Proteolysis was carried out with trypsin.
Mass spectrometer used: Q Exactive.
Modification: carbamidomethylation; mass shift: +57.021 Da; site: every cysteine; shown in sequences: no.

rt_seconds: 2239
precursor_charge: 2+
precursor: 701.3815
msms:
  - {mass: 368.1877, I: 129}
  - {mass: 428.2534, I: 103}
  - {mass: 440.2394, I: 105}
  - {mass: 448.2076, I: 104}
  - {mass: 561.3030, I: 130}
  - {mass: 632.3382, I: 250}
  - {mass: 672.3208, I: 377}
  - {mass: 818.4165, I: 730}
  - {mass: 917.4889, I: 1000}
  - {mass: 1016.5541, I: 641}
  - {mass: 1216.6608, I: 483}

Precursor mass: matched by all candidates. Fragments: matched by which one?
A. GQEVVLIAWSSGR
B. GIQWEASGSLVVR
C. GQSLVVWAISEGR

Best fit: C
Matching the b and y ions to the spectrum gives 1 for A, 1 for B and 7 for C.

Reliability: secure, 99%
Assignments: 368.1877 (b4-H2O), 428.2534 (int. QSLV), 448.2076 (y4), 561.3030 (y5), 632.3382 (y6), 818.4165 (y7), 917.4889 (y8), 1016.5541 (y9), 1216.6608 (y11)